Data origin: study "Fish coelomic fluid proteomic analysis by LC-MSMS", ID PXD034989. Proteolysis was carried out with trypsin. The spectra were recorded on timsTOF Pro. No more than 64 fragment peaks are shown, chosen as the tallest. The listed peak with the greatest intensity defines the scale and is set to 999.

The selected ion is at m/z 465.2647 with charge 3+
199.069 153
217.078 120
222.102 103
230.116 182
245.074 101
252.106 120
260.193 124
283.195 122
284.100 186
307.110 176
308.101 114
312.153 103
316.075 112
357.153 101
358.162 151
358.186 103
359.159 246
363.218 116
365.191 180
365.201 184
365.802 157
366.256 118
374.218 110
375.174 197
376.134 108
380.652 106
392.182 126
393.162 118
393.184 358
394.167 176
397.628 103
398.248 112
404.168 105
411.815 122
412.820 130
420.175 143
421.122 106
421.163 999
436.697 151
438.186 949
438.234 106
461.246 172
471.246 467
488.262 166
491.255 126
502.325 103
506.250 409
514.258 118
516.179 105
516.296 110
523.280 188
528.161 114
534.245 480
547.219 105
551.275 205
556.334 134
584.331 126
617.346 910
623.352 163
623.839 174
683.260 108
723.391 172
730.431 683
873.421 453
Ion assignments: 260.193: y2; 502.325: y4; 617.346: y5; 730.431: y6; 438.186: b3; 551.275: b4; 284.100: b2-NH3; 420.175: b3-H2O; 421.163: b3-NH3; 534.245: b4-NH3; 358.162: IDE internal; 365.191: NHI internal; 471.246: IIDE internal
Plausible peptides:
1. WNHIIIDELLK (99%)
Chemical formula: C66H104N16O17 | Share of listed intensity explained: 42% | Backbone bonds with an ion: 6 of 10 | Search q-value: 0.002 | Measured neutral mass: 1392.772 Da | Stretches of unproven order: W1-H3, E8-L9, L10-K11